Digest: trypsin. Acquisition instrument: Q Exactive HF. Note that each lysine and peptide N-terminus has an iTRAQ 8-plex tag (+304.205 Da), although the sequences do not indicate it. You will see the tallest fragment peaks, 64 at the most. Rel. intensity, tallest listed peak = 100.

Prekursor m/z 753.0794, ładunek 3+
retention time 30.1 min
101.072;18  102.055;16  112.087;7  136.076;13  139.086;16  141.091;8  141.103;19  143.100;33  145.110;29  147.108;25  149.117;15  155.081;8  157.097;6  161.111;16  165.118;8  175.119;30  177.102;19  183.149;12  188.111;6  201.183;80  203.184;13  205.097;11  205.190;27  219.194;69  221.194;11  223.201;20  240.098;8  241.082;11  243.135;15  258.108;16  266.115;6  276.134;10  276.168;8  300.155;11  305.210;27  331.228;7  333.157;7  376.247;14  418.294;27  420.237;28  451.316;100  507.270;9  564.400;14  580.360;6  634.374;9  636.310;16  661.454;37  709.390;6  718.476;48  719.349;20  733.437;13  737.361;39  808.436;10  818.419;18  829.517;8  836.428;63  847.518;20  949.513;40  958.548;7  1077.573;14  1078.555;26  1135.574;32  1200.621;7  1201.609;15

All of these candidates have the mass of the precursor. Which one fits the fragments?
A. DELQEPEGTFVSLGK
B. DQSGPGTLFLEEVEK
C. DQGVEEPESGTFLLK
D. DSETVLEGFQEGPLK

(D)
The b and y ion matches total 2 for A, 3 for B, 3 for C and 14 for D.

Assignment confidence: high, 99%
Marked peaks: 101.072 is imm Q, 102.055 is imm E, 155.081 is internal GP, 177.102 is internal GF-CO, 205.097 is internal GF, 240.098 is internal QE-H2O, 243.135 is internal LE, 258.108 is internal QE, 276.134 is internal FQ, 300.155 is internal LEG, 305.210 is tag ion, 331.228 is y3²⁺, 333.157 is internal GFQ, 420.237 is b1, 451.316 is y1, 507.270 is b2, 564.400 is y2, 636.310 is b3, 661.454 is y3, 718.476 is y4, 719.349 is b4-H2O, 737.361 is b4, 808.436 is a5, 818.419 is b5-H2O, 836.428 is b5, 847.518 is y5, 949.513 is b6, 958.548 is y6-NH3, 1078.555 is b7, 1135.574 is b8